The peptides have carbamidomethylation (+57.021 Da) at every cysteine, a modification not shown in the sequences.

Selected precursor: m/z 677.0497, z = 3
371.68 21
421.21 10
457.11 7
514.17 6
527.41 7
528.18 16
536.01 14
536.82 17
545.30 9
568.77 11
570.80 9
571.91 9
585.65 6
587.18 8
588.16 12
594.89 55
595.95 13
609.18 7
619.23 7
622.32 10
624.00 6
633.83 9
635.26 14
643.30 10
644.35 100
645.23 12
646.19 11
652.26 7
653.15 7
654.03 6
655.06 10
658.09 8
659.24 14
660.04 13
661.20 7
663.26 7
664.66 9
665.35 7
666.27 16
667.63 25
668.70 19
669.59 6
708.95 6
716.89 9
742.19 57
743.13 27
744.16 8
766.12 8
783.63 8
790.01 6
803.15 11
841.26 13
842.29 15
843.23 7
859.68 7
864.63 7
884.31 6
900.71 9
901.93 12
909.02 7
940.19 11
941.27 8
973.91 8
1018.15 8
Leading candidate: IITSDPYVTVVVPQATVAR
ID confidence: good
Modified residues: none
Chemical formula: C92H153N23O28
Theoretical neutral mass: 2028.1255 Da
Share of listed intensity explained: 41%
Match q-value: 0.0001
Precursor neutral mass: 2028.127 Da
Order not fixed by the main ion series: T3-V8, T9-V10, P13-R19
Peak labels: 644.35 -> b12(2+), 742.19 -> y7, 594.89 -> b11(2+), 743.13 -> y7 M+1, 371.68 -> y7(2+), 841.26 -> y8, 901.93 -> y17(2+), 940.19 -> y9, 421.21 -> y8(2+), 545.30 -> b10(2+), 570.80 -> y11(2+), 941.27 -> y9 M+1, 609.18 -> b6-H2O, 585.65 -> b11-H2O(2+)

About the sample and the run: Digest: trypsin. Fragmentation type: CID. MS2 resolution: low (0.5 m/z tolerance).